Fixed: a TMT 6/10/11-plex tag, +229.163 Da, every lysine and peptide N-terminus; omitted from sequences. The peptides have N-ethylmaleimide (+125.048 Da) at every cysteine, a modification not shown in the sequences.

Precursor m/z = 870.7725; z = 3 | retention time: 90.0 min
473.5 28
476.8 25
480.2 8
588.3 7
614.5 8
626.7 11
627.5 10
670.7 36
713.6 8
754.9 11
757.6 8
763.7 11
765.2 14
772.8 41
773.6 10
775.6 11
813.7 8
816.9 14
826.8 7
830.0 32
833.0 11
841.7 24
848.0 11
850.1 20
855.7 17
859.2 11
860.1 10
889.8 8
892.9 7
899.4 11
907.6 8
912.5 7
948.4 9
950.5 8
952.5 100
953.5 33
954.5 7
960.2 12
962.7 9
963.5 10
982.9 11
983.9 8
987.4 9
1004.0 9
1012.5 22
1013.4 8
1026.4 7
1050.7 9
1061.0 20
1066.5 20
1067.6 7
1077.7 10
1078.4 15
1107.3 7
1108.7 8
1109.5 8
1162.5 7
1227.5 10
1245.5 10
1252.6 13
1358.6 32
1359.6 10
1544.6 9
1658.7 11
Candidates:
* CVGVGESDGSIWNPD(-18.01)GIDPK (0.75)
* CVGVGESDGSIWNPDGID(-18.01)PK (0.10)
Observed mass: 2609.296 Da
Peak assignments, assuming the first:
* 588.3 = y3
* 952.5 = y7
* 476.8 = y7 2+
* 1066.5 = y8
* 1252.6 = y9
* 626.7 = y9 2+
* 899.4 = b6
* 1245.5 = b10
* 1358.6 = b11
* 1544.6 = b12
* 772.8 = b12 2+
* 1658.7 = b13
* 830.0 = b13 2+
* 1227.5 = b10-H2O
* 670.7 = b11-H2O 2+
* 953.5 = y7 13C
* 1067.6 = y8 13C
* 1359.6 = b11 13C

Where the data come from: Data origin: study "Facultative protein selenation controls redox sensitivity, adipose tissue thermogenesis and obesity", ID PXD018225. Taxon: Mus musculus. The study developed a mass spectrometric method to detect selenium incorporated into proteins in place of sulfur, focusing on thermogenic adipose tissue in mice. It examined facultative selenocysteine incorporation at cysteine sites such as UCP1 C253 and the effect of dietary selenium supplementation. Proteins were cut into peptides with trypsin. Run on LTQ Orbitrap Velos, fragmented with CID. Fragment masses are of low resolution, good to about 0.5 m/z.